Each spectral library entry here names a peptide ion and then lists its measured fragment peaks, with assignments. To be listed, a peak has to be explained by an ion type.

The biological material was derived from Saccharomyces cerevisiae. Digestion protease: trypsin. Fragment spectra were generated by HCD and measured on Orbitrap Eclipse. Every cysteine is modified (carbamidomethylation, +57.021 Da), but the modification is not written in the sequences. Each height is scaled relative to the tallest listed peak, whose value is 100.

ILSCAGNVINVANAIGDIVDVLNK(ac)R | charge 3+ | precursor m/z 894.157
175.120,10 <y1>; 186.088,10 <int(AN)>; 199.181,20 <a2>;
227.177,10 <b2>; 286.140,7 <int(IGD)>; 356.194,7 <int(VANA)>;
459.269,31 <y3>; 572.352,27 <y4>; 671.420,31 <y5>;
786.448,55 <y6>; 798.383,9 <b8-NH3>; 815.410,27 <b8>;
885.516,68 <y7>; 928.498,14 <b9>; 998.602,14 <y8>;
999.606,14 <y8 13C>; 1042.537,17 <b10>; 1113.627,18 <y9>;
1141.605,8 <b11>; 1170.647,100 <y10>; 1283.736,32 <y11>;
1468.816,14 <y13>
Estimated confidence: very high, 99%

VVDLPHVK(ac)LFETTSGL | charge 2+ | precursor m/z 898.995
171.150,28 <a2>; 189.124,22 <y2>; 199.145,25 <b2>;
276.156,35 <y3>; 314.172,54 <b3>; 377.204,22 <y4>;
661.364,23 <b6>; 760.438,27 <b7>; 930.541,70 <b8>;
1043.622,100 <b9>; 1190.694,54 <b10>; 1319.737,59 <b11>;
1402.776,28 <b12-H2O>
Estimated confidence: very high, 99%